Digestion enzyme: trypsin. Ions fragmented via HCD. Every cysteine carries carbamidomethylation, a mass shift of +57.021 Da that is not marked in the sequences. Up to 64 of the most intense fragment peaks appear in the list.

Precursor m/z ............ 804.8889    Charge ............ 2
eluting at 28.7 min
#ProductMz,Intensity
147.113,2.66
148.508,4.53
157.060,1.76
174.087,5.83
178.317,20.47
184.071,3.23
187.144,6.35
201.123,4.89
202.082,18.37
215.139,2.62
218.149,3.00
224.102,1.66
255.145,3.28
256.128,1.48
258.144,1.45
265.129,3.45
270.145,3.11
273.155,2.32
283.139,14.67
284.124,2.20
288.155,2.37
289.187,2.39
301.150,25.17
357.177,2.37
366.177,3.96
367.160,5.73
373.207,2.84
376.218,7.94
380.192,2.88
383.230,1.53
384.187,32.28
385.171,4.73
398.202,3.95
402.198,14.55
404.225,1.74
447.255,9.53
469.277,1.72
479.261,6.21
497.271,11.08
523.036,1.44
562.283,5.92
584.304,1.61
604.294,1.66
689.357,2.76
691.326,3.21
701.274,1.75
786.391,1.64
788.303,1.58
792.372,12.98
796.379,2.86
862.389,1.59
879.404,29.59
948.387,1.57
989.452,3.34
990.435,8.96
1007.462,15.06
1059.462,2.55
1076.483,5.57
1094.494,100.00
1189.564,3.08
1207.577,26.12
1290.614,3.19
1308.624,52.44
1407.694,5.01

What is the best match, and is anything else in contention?
NSVTISQSTEDASAAK (confident)

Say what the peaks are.
147.113 is y1 | 174.087 is a2 | 184.071 is b2-H2O | 187.144 is int. TI-CO | 201.123 is y2-NH3 | 202.082 is b2 | 215.139 is int. TI | 218.149 is y2 | 270.145 is int. SVT-H2O | 273.155 is a3 | 283.139 is b3-H2O | 284.124 is b3-NH3 | 288.155 is int. SVT | 289.187 is y3 | 301.150 is b3 | 376.218 is y4 | 384.187 is b4-H2O | 385.171 is b4-NH3 | 402.198 is b4 | 447.255 is y5 | 497.271 is b5-H2O | 562.283 is y6 | 584.304 is b6-H2O | 604.294 is y12^2 | 691.326 is y7 | 792.372 is y8 | 796.379 is parent-NH3^2 | 879.404 is y9 | 989.452 is y10-H2O | 990.435 is y10-NH3 | 1007.462 is y10 | 1076.483 is y11-H2O | 1094.494 is y11 | 1189.564 is y12-H2O | 1207.577 is y12 | 1290.614 is y13-H2O | 1308.624 is y13 | 1407.694 is y14

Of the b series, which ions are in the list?
b2, b3 and b4.